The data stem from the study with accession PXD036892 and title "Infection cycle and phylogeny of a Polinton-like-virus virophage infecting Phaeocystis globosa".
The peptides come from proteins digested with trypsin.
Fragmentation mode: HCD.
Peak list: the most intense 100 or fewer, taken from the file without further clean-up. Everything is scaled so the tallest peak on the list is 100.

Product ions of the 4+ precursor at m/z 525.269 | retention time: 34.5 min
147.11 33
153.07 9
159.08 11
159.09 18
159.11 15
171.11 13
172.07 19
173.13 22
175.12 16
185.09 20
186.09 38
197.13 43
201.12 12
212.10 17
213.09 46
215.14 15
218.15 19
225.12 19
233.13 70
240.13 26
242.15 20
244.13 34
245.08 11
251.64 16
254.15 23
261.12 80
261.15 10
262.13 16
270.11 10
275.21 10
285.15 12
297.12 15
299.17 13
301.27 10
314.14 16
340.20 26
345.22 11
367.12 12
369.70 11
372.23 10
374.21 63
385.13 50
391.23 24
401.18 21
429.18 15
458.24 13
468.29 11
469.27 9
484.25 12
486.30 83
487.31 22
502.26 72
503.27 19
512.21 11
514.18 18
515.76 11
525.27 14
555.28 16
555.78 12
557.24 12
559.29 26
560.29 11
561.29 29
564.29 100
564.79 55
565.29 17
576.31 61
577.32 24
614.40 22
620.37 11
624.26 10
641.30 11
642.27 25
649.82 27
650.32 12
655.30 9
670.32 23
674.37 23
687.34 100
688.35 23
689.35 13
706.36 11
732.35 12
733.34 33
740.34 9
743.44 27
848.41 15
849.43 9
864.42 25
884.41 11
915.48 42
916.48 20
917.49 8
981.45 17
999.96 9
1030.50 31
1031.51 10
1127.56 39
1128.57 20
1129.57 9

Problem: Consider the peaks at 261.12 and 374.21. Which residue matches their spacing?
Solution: The interval measures 113.09 and matches leucine or isoleucine (L/I), residue mass 113.08.

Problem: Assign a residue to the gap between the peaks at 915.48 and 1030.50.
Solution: The gap is 115.02, which matches aspartate (D), residue mass 115.03.

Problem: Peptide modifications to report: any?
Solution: The answer is no.

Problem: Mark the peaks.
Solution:
y1: 147.11
y2: 275.21
y4: 486.30
y5: 614.40
y6: 743.44
y6^2+: 372.23
y8: 915.48
y8^2+: 458.24
y9: 1030.50
y9^2+: 515.76
y10: 1127.56
y10^2+: 564.29
y12^2+: 649.82
y13^2+: 706.36
b2: 261.12
b3: 374.21
b4: 502.26
b5: 559.29
b6: 687.34
y4-H2O: 468.29
y4-NH3: 469.27
y10-H2O^2+: 555.28
y12-NH3^2+: 641.30
b4-H2O: 484.25
b6-NH3: 670.32
a2: 233.13
precursor^4+: 525.27
int IG: 171.11
int GN: 172.07
int PD-CO: 185.09
int QG: 186.09
int NP: 212.10
int PD: 213.09
int LQ: 242.15
int DE: 245.08
int PDG: 270.11
int IGN: 285.15
int LQG: 299.17
int QGQ: 314.14
int KPN: 340.20
int PDGD: 385.13
int PDGDE: 514.18
int PDGDEK: 642.27
b2 isotope: 262.13
y4 isotope: 487.31
b4 isotope: 503.27
y10-H2O^2+ isotope: 555.78
b5 isotope: 560.29
y10^2+ isotope: 564.79
y10^2+ 2nd isotope: 565.29
y12^2+ isotope: 650.32
b6 isotope: 688.35
b6 2nd isotope: 689.35
y8 isotope: 916.48
y8 2nd isotope: 917.49
y9 isotope: 1031.51
y10 isotope: 1128.57
y10 2nd isotope: 1129.57

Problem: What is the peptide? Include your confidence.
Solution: PYLQGQIGNPDGDEKPNKK (0.99)

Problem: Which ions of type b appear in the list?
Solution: b2, b3, b4, b5 and b6.

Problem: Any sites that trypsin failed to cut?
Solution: 1 left uncut: after K18.

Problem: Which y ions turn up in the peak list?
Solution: y1, y2, y4, y5, y6, y8, y9, y10, y12 and y13.